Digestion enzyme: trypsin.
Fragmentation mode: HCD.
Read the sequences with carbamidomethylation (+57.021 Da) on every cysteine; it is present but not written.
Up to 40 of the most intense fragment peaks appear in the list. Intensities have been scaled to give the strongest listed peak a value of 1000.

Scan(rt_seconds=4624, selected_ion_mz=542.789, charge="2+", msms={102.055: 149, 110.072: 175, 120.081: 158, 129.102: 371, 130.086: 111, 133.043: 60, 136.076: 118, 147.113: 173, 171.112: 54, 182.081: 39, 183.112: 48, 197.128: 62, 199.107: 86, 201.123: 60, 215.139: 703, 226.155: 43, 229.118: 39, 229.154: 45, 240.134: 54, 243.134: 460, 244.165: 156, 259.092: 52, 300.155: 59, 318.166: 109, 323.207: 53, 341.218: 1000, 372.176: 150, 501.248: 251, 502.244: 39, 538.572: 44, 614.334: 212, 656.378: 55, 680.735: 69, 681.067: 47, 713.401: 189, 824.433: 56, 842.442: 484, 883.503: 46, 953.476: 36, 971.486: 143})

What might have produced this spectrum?
LEEVLCPPK
Estimated confidence: near certain, 99%

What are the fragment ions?
102.055 (immonium E), 129.102 (y1-H2O), 130.086 (y1-NH3), 133.043 (immonium C(cam)), 147.113 (y1), 201.123 (int(EV-CO)), 215.139 (a2), 226.155 (y2-H2O), 229.118 (int(EV)), 243.134 (b2), 244.165 (y2), 259.092 (int(EE)), 323.207 (y3-H2O), 341.218 (y3), 372.176 (b3), 501.248 (y4), 614.334 (y5), 713.401 (y6), 824.433 (y7-H2O), 842.442 (y7), 953.476 (y8-H2O), 971.486 (y8)